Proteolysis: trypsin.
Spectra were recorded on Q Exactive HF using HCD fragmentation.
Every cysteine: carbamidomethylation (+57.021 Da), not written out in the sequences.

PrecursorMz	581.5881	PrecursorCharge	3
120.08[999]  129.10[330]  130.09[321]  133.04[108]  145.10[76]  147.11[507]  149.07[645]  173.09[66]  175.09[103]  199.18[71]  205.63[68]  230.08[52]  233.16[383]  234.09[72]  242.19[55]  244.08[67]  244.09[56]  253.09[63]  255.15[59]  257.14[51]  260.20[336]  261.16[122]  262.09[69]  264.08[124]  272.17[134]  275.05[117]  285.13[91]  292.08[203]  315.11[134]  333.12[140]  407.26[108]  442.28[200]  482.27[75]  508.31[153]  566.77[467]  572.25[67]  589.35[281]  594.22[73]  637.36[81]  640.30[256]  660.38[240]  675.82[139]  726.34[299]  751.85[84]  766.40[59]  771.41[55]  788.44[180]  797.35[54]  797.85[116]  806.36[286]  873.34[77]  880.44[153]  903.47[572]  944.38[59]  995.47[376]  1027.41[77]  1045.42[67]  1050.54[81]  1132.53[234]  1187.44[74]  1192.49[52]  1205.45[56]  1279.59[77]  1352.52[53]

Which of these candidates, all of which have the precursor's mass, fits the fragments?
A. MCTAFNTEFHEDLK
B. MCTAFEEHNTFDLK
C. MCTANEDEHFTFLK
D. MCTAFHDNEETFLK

Answer: D
Matched b and y fragment ions: 10 for A, 10 for B, 10 for C and 16 for D.

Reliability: 99%
Peak annotations:
| m/z | ion |
|---|---|
| 120.08 | F immonium |
| 129.10 | y1-H2O |
| 130.09 | y1-NH3 |
| 133.04 | C(cam) immonium |
| 145.10 | int TA-CO |
| 147.11 | y1 |
| 173.09 | int TA |
| 230.08 | int DN |
| 233.16 | int FL-CO |
| 234.09 | int CT-CO |
| 242.19 | y2-H2O |
| 244.08 | int CT-H2O |
| 244.09 | int NE |
| 253.09 | int HD |
| 257.14 | int FH-CO |
| 260.20 | y2 |
| 261.16 | int FL |
| 262.09 | int CT |
| 264.08 | a2 |
| 285.13 | int FH |
| 292.08 | b2 |
| 315.11 | int CTA-H2O |
| 333.12 | int CTA |
| 407.26 | y3 |
| 508.31 | y4 |
| 566.77 | y9++ |
| 637.36 | y5 |
| 640.30 | y10++ |
| 675.82 | y11++ |
| 726.34 | y12++ |
| 766.40 | y6 |
| 797.35 | y13-H2O++ |
| 797.85 | y13-NH3++ |
| 806.36 | y13++ |
| 880.44 | y7 |
| 995.47 | y8 |
| 1132.53 | y9 |
| 1279.59 | y10 |